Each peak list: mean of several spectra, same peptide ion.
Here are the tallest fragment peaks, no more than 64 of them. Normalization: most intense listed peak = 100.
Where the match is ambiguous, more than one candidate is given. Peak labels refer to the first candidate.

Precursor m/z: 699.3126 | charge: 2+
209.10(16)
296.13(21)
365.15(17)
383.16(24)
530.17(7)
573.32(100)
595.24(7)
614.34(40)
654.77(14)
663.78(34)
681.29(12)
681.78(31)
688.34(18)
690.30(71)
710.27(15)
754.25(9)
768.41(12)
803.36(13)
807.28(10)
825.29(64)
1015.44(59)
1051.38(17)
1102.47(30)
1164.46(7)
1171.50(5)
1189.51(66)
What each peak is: y5+ at 573.32, precursor-H2O++ at 690.30, y11+ at 1189.51, b8+ at 825.29, y9+ at 1015.44, y12++ at 663.78, y10+ at 1102.47, b4+ at 383.16, b3+ at 296.13, y6+ at 688.34, b10+ at 1051.38, b4-H2O+ at 365.15, b2+ at 209.10, b7+ at 710.27, y12-H2O++ at 654.77, y7+ at 803.36, b8-H2O+ at 807.28, b11+ at 1164.46, b6+ at 595.24, y11-H2O+ at 1171.50
Interpretation: AHSSPDDDPELSK 0.99
Modifications: none | Formula: C57H88N16O25 | Calculated monoisotopic mass: 1396.6107 Da

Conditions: The sample was sourced from Zea mays. Fragmentation was done with CID.